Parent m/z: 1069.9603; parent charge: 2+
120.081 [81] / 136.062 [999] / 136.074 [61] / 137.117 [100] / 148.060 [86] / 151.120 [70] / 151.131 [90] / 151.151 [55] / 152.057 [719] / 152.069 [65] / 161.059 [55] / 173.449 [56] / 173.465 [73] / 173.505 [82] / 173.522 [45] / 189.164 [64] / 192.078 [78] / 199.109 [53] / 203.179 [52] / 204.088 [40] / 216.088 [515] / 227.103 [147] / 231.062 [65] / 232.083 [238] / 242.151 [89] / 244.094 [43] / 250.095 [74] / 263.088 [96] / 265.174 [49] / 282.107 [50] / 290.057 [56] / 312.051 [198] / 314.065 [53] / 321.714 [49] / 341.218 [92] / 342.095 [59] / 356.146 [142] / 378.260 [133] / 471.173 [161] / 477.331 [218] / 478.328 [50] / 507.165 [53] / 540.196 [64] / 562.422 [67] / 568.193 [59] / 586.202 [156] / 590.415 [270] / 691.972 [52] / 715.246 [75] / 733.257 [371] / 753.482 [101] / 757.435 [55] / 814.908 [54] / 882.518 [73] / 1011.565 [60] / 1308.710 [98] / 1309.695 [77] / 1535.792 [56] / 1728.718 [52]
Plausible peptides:
#1 K(+8.01)QLVIYEEIS(+79.97)DPEEDDE, 0.99
Modified residues: a heavy SILAC label on K1 and phosphorylation on S10
Formula: C82[13C]6H136N17[15N]2O40P
Monoisotopic mass: 2137.9072 Da
Cleavages seen: 11 of 16
Order taken from the database: K1-Q2, I9-D11, P12-E13, E14-D15
Fragment assignments: 148.060 y(1) +E, 263.088 y(2) +D, 507.165 y(4) +ED, 733.257 y(6) +PE, 265.174 b(2) +K(+8.01)Q, 378.260 b(3) +L, 477.331 b(4) +V, 590.415 b(5) +I, 753.482 b(6) +Y, 882.518 b(7) +E, 1011.565 b(8) +E, 715.246 y(6)-18, 1308.710 b(11)-98, 562.422 a(5), 341.218 internal-QLV, 356.146 internal-PEE, 471.173 internal-DPEE, 586.202 internal-PEEDD, 136.074 immonium Y, 478.328 b(4) iso1, 1309.695 b(11)-98 iso1

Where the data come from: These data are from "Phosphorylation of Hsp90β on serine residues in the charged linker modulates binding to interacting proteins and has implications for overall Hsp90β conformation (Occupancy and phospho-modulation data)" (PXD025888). The material is from Homo sapiens. The mass spectrometer used for acquisition was Orbitrap Fusion.